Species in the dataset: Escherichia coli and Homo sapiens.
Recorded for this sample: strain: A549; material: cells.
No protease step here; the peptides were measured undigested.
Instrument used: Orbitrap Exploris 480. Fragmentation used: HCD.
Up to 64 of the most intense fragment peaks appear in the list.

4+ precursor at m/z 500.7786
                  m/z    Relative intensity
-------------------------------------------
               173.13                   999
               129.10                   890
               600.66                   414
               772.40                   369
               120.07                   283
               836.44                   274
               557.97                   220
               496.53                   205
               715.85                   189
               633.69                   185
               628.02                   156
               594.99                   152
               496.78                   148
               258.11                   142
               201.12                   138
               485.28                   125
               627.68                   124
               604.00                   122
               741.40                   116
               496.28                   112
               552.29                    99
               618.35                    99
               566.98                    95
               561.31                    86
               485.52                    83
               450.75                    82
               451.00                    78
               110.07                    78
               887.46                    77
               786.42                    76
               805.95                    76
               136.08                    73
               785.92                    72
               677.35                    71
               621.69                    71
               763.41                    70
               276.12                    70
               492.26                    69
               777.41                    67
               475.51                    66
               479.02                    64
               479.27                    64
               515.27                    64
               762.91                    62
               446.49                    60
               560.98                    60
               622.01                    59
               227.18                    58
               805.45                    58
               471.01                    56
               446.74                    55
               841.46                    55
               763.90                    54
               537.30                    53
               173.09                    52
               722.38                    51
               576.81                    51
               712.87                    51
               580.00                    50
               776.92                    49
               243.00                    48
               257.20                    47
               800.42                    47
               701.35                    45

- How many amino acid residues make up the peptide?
  It contains 16 residues.

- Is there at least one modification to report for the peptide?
  The answer is no.

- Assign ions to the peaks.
  y1 120.07
y9^2 576.81
y11^2 715.85
y12^2 772.40
y12^3 515.27
y13^2 836.44
y13^3 557.97
y14^3 600.66
y14^4 450.75
y15^4 479.02
b2 201.12
b13^2 841.46
b13^3 561.31
b14^3 604.00
b15^3 627.68
y2-18 173.09
y6-17 722.38
a2 173.13
p-18^4 496.28
p-17^4 496.53
internal KK 257.20
internal EQ 258.11
Imm-Y 136.08
y14^4 iso1 451.00
y15^4 iso1 479.27
p-17^4 iso1 496.78
b15^3 iso1 628.02

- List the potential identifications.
  SLKKIYDREQTRYKAT
P(correct): 0.99